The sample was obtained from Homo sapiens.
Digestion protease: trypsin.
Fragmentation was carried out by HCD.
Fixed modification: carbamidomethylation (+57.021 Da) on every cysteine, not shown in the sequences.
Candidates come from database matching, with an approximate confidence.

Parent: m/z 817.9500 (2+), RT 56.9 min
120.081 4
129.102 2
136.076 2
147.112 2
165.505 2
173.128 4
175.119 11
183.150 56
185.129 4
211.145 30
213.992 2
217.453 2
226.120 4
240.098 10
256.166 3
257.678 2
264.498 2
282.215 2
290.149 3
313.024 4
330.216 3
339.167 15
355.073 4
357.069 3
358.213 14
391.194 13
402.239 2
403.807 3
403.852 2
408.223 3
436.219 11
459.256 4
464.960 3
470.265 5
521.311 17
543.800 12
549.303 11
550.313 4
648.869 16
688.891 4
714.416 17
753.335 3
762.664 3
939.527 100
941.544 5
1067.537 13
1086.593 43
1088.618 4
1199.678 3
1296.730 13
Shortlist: {"[Gln->pyro-Glu]-QQVPIFPQPLITDR": "confident"}
Modified residues: cyclisation to pyroglutamate on the N-terminus
Molecular formula: C76H119N19O21
Precursor mass error: +1.6 ppm
Explained intensity: 81%
Bond coverage: 9 of 13
Organism: Homo sapiens
Measured neutral mass: 1633.885 Da
Annotation: imm F = 120.08, y1 = 175.12, int(PI-CO) = 183.15, int(PI) = 211.15, int(PQ) = 226.12, b2 = 240.10, y2 = 290.15, b3 = 339.17, int(PIF) = 358.21, y3 = 391.19, a4 = 408.22, b4 = 436.22, y8²⁺ = 470.27, a5 = 521.31, y9²⁺ = 543.80, b5 = 549.30, y11²⁺ = 648.87, y6 = 714.42, y8 = 939.53, y9 = 1086.59, y10 = 1199.68, y11 = 1296.73